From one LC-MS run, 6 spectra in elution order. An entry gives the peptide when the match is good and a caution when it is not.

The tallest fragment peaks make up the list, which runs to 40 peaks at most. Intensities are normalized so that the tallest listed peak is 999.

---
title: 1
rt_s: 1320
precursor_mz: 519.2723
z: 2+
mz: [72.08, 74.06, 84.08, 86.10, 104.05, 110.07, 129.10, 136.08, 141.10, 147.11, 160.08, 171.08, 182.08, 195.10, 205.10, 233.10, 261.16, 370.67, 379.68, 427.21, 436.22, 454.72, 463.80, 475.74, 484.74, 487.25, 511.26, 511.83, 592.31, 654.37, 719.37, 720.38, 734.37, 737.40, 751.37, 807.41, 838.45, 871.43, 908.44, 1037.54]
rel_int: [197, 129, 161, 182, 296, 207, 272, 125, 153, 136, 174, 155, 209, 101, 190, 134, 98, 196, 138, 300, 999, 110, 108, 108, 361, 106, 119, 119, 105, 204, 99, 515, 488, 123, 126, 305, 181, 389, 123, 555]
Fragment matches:
182.08: y1+
654.37: b7+
737.40: b8-H2O+
838.45: b9-H2O+
1037.54: p+
72.08: imm V
74.06: imm T
136.08: imm Y
Best candidate: VAARAGQTTY (confidence 60%) / none of these (confidence 40%)
Neutral mass: 1036.530 Da

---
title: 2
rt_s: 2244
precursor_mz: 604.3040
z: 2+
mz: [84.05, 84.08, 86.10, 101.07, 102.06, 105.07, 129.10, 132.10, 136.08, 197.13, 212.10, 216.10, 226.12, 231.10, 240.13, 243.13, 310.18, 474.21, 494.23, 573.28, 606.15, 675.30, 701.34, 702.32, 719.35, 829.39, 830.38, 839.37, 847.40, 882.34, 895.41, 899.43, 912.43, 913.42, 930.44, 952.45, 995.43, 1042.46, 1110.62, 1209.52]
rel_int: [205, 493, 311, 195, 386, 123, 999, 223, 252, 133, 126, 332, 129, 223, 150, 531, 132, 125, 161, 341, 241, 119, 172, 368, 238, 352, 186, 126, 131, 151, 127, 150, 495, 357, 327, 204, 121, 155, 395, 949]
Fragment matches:
310.18: y2+
675.30: y5+
240.13: b2-NH3+
84.05: imm Q-NH3
84.08: imm K-NH3
86.10: imm L/I
101.07: imm Q
136.08: imm Y
Best candidate: KQIYYSDKY (confidence 90%)
Neutral mass: 1206.593 Da

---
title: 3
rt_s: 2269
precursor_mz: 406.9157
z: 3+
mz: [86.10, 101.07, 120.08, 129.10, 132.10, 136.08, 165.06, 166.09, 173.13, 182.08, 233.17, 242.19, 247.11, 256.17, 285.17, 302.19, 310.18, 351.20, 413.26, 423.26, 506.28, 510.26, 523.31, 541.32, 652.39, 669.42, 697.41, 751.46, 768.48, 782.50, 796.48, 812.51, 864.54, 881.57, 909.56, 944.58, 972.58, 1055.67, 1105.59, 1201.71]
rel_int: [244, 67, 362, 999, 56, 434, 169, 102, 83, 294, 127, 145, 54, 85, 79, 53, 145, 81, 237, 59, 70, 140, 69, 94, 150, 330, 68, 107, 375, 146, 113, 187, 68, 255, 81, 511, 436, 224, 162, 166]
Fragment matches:
182.08: y1+
310.18: y2+
423.26: y3+
285.17: b2+
413.26: b3+
541.32: b4+
697.41: b6+
796.48: b7+
909.56: b8+
523.31: b4-H2O+
669.42: a6+
768.48: a7+
881.57: a8+
256.17: int(GVV)
86.10: imm L/I
101.07: imm Q
136.08: imm Y
Best candidate: RQKQGVVLKY (confidence 99%)
Protein's organism: Homo sapiens | Neutral mass: 1217.725 Da

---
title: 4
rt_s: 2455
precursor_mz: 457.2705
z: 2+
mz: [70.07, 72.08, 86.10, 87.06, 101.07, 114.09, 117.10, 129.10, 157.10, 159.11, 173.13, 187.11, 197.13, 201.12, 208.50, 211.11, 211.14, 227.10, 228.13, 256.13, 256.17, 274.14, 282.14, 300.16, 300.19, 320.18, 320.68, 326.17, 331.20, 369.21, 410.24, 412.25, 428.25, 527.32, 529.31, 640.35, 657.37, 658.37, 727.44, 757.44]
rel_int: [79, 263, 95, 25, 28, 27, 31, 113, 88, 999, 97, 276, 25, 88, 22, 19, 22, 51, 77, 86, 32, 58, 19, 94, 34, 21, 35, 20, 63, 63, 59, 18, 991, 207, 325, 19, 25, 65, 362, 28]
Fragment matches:
331.20: y3+
428.25: y4+
527.32: y5+
727.44: y7+
187.11: b2+
274.14: b3+
129.10: y1-H2O+
410.24: y4-H2O+
256.13: b3-H2O+
369.21: b4-H2O+
159.11: a2+
173.13: int(SL-CO)
197.13: int(VP)
201.12: int(SL)
282.14: int(PPS)
300.19: int(VSL)
70.07: imm P
72.08: imm V
86.10: imm L/I
Best candidate: SVSLVPPSK (confidence 50%) / SVSIVPPSK (confidence 50%)
These differ only by I and L, which have the same mass.
Neutral mass: 912.526 Da

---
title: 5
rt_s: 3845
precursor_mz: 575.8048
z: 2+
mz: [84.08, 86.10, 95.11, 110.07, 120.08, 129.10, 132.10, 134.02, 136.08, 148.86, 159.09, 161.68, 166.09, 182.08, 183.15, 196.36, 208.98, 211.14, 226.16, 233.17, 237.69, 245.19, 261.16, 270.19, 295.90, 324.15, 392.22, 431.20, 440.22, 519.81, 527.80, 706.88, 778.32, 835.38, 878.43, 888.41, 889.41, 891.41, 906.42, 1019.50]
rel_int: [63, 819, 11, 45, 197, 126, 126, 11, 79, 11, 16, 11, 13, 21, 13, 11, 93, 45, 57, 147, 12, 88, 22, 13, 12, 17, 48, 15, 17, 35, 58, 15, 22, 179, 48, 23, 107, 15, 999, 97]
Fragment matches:
132.10: y1+
245.19: y2+
226.16: b2+
835.38: b7+
906.42: b8+
1019.50: b9+
888.41: b8-H2O+
878.43: a8+
324.15: int(HW)
84.08: imm K-NH3
86.10: imm L/I
110.07: imm H
159.09: imm W
Best candidate: KPHWNDGAIL (confidence 90%)
Neutral mass: 1149.595 Da

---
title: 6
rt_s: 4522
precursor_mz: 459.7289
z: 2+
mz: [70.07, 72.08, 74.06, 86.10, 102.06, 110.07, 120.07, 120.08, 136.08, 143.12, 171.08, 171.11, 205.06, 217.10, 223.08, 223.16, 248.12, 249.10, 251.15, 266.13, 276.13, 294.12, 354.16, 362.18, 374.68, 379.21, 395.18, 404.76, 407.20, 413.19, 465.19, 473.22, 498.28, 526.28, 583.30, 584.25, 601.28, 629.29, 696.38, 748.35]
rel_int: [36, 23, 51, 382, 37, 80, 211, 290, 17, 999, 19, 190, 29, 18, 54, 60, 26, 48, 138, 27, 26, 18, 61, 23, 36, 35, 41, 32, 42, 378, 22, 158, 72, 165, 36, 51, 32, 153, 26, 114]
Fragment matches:
120.07: y1+
223.08: y2+
473.22: y4+
601.28: y5+
748.35: y6+
374.68: y6++
171.11: b2+
583.30: b5+
696.38: b6+
102.06: y1-H2O+
205.06: y2-H2O+
584.25: y5-NH3+
143.12: a2+
217.10: int(IC)
223.16: int(HI-CO)
251.15: int(HI)
266.13: int(QH)
276.13: int(FQ)
354.16: int(HIC)
379.21: int(QHI)
413.19: int(FQH)
526.28: int(LFQH)
74.06: imm T
86.10: imm L/I
110.07: imm H
120.08: imm F
Best candidate: GLFQHICT (confidence 99%)
Protein's organism: Homo sapiens | Neutral mass: 917.443 Da

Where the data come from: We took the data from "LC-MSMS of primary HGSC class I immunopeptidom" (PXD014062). Taxonomy: Homo sapiens. Survey of the MHC class I immunopeptidome of primary high-grade serous ovarian cancer tumors to find tumor-specific antigens, including those from non-exonic and aberrantly expressed sequences. Each tumor was analysed separately, with some tumors injected twice; there are no treatment or control groups. No protease was added before measurement. Data acquired on Q Exactive HF.